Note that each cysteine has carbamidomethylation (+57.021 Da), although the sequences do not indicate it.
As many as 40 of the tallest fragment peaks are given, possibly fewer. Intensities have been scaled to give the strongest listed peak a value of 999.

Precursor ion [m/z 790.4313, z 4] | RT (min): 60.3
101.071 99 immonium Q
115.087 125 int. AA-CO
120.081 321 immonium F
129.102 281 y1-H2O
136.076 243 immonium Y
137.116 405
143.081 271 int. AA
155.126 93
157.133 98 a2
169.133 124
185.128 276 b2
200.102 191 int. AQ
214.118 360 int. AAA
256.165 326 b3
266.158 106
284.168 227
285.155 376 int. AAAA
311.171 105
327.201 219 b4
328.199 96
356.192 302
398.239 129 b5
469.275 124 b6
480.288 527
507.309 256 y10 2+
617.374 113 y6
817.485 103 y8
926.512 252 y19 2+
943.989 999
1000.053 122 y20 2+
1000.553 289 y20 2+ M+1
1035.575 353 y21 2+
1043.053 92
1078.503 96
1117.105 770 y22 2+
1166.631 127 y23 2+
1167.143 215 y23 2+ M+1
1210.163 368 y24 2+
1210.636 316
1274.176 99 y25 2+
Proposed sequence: LAAAAAAAQSVYAFSARPLAGGEPVSLGSLRGK as its M+1 isotope (prob. 0.85) or other (prob. 0.15)
Monoisotopic mass: 3156.7044 Da | Matched intensity: 65% | Cleavages seen: 15 of 32 | From protein: Glutathione peroxidase 1 (GPX1, P07203) | Position in protein: 6-38 | Taxon: Homo sapiens

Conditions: This one is from Homo sapiens. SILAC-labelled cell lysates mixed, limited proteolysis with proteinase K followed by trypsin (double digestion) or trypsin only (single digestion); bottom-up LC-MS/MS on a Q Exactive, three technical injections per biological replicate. The sample: material: cell lysate; method: SILAC, Q Exactive; silac pair: MCF-10A vs MCF-7. Proteins were proteolysed with trypsin. MS2 fragmentation method: HCD.